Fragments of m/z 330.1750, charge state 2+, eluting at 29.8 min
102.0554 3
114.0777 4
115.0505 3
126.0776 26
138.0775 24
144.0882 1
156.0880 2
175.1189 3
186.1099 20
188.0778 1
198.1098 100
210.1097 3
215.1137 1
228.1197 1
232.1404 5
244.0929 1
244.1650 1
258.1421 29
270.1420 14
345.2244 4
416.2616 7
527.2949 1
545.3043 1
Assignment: GGEALGR
Certainty: fairly high, 90%
Not ruled out: none close
Matched intensity: 12%
Backbone bonds with an ion: 5 of 6
Observed mass: 658.335 Da
Cleavage: one end was not made by the enzyme
Order not shown by the fragments: none
Matched peaks: 175.1189 y1, 232.1404 y2, 345.2244 y3, 416.2616 y4, 545.3043 y5, 115.0505 b2, 244.0929 b3, 215.1137 y2-NH3, 527.2949 y5-H2O, 102.0554 E immonium

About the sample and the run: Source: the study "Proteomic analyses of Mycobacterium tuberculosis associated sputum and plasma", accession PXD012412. Organisms in this study: Mycobacterium tuberculosis and Homo sapiens. Proteomic survey of sputum and blood plasma from people with active tuberculosis, latent tuberculosis and healthy individuals, aiming to find biomarkers that distinguish infection outcomes. Proteins digested by filter-aided sample preparation (FASP) with trypsin; shotgun LC-MS/MS on an Ultimate 3000 nano-LC coupled to a Q Exactive mass spectrometer, data-dependent acquisition. Conditions of this sample: extract: FASP tryptic digest. Protein digestion was performed with trypsin. Instrument: Q Exactive, HCD.